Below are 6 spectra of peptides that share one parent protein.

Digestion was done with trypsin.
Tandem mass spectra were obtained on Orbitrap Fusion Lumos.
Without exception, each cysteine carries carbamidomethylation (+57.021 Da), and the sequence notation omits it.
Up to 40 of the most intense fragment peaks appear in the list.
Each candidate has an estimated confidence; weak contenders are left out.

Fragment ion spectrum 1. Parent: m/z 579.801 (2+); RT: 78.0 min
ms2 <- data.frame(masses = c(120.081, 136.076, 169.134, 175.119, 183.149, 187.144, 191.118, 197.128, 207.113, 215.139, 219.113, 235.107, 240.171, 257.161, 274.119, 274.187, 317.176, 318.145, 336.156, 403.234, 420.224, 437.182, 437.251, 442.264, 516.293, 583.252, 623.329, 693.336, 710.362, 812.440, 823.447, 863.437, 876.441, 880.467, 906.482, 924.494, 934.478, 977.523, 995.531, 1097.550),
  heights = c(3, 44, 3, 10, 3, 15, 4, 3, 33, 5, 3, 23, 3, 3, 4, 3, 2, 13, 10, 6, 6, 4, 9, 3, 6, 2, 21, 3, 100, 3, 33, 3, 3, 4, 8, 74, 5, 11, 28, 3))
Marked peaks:
mz,ion
175.119,y1+
274.187,y2+
437.251,y3+
623.329,y4+
710.362,y5+
823.447,y6+
924.494,y7+
995.531,y8+
235.107,b2+
336.156,b3+
257.161,y2-NH3+
420.224,y3-NH3+
693.336,y5-NH3+
906.482,y7-H2O+
977.523,y8-H2O+
318.145,b3-H2O+
207.113,a2+
187.144,internal TI-CO
197.128,internal TI-H2O
215.139,internal TI
274.119,internal SW
437.182,internal SWY
136.076,Imm-Y
Likeliest peptide: YATISWYVR (high, 99%)

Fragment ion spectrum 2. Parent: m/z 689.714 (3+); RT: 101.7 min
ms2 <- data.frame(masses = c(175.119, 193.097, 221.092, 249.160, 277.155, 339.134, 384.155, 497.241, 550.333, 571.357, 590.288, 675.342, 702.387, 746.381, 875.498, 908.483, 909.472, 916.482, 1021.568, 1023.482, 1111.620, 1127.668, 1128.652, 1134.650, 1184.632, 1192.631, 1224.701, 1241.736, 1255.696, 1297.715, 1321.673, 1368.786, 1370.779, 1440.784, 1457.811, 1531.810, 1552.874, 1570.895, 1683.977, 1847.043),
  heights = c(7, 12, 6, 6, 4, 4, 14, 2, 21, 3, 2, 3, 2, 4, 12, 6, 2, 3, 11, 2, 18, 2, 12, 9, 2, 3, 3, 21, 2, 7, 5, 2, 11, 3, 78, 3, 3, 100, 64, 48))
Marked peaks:
mz,ion
175.119,y1+
550.333,y4+
875.498,y7+
1128.652,y9+
1241.736,y10+
1370.779,y11+
1457.811,y12+
1570.895,y13+
1683.977,y14+
1847.043,y15+
221.092,b2+
384.155,b3+
497.241,b4+
1192.631,b10+
1111.620,y9-NH3+
1224.701,y10-NH3+
1440.784,y12-NH3+
1552.874,y13-H2O+
193.097,a2+
249.160,internal YL-CO
277.155,internal YL
Likeliest peptide: GYYLISELPRPIDIYVR (high, 99%)
Likely co-fragmented peptide: DADFSPIEYLDVGKENVR/3 at m/z 689.67, with y6+ 702.387, y8+ 916.482, y11+ 1321.673, y13+ 1531.810

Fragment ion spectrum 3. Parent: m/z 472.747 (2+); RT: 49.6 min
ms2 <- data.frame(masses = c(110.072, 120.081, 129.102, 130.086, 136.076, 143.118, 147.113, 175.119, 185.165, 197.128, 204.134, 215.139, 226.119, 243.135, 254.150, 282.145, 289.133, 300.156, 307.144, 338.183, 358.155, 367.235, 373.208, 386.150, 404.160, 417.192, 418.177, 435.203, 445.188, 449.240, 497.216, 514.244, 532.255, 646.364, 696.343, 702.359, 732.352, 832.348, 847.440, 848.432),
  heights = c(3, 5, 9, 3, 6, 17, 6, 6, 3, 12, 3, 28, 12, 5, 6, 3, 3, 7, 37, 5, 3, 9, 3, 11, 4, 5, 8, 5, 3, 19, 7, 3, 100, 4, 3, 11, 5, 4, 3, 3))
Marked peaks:
mz,ion
147.113,y1+
307.144,y2+
435.203,y3+
532.255,y4+
702.359,y6+
243.135,b2+
300.156,b3+
129.102,y1-H2O+
130.086,y1-NH3+
289.133,y2-H2O+
417.192,y3-H2O+
418.177,y3-NH3+
514.244,y4-H2O+
282.145,b3-H2O+
215.139,a2+
226.119,internal PQ
386.150,internal PQC
Likeliest peptide: EIGIPQCK (high, 99%)

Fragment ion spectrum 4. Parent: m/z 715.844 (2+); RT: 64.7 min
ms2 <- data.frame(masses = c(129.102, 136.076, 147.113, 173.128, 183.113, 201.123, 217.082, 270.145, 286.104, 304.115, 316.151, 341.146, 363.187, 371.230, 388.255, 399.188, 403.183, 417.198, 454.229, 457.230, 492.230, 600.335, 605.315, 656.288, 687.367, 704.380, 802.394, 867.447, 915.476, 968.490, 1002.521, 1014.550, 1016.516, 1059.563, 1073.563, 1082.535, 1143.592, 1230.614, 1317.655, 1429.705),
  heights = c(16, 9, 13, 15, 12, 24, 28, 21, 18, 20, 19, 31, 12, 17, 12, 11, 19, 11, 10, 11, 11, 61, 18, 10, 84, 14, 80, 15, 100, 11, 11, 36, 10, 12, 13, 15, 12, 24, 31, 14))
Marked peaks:
mz,ion
147.113,y1+
363.187,y3+
492.230,y4+
605.315,y5+
704.380,y6+
867.447,y7+
968.490,y8+
1082.535,y9+
129.102,y1-H2O+
136.076,Imm-Y
Likeliest peptide: NSFNTYVIESEK (high, 99%)
Likely co-fragmented peptide: ISSEVLDSPDQLK/2 at m/z 715.87, with b2+ 201.123, y3+ 388.255, b4+ 417.198, y5+ 600.335, y6+ 687.367, y7+ 802.394, y8+ 915.476, y9+ 1014.550, y10+ 1143.592, y11+ 1230.614, y12+ 1317.655

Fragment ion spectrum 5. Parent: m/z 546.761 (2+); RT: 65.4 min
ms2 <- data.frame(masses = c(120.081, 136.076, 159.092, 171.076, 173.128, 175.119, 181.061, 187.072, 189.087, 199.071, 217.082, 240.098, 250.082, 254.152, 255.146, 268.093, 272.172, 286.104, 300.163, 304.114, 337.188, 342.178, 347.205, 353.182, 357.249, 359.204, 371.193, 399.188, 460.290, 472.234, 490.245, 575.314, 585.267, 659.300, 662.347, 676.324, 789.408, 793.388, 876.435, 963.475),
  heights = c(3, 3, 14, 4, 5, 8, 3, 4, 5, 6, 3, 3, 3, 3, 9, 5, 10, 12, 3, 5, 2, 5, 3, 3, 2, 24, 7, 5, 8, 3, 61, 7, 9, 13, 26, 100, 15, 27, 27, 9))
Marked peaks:
mz,ion
175.119,y1+
272.172,y2+
359.204,y3+
490.245,y4+
676.324,y5+
789.408,y6+
876.435,y7+
963.475,y8+
217.082,b2+
304.114,b3+
255.146,y2-NH3+
342.178,y3-NH3+
472.234,y4-H2O+
659.300,y5-NH3+
199.071,b2-H2O+
286.104,b3-H2O+
399.188,b4-H2O+
585.267,b5-H2O+
189.087,a2+
159.092,Imm-W
Likeliest peptide: ESSLWMSPR (high, 99%)
Likely co-fragmented peptide: EGIMSDLATR/2 at m/z 546.77, with b2+ 187.072, y3+ 347.205, y4+ 460.290, y5+ 575.314, y6+ 662.347, y7+ 793.388

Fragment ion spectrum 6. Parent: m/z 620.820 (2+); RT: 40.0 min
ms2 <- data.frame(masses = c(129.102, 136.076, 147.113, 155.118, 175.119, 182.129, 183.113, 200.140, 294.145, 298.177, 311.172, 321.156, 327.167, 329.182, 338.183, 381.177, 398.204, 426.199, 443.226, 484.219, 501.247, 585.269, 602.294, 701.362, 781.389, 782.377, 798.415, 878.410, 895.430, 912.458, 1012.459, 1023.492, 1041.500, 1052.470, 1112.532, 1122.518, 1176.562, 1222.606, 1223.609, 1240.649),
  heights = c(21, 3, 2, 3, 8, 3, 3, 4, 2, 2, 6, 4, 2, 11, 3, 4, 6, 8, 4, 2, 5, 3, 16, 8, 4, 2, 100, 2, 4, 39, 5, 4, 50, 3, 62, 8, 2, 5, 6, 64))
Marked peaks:
mz,ion
175.119,y1+
338.183,y2+
501.247,y3+
602.294,y4+
701.362,y5+
798.415,y6+
912.458,y7+
1041.500,y8+
1112.532,y9+
200.140,b2+
329.182,b3+
443.226,b4+
321.156,y2-NH3+
484.219,y3-NH3+
585.269,y4-NH3+
781.389,y6-NH3+
895.430,y7-NH3+
1023.492,y8-H2O+
182.129,b2-H2O+
183.113,b2-NH3+
311.172,b3-H2O+
426.199,b4-NH3+
298.177,internal PVT
136.076,Imm-Y
Likeliest peptide: KAENPVTYYR (high, 99%)

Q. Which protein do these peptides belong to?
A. PLAT domain-containing protein (g.19233, A0A1B6GEY0, Cuerna arida).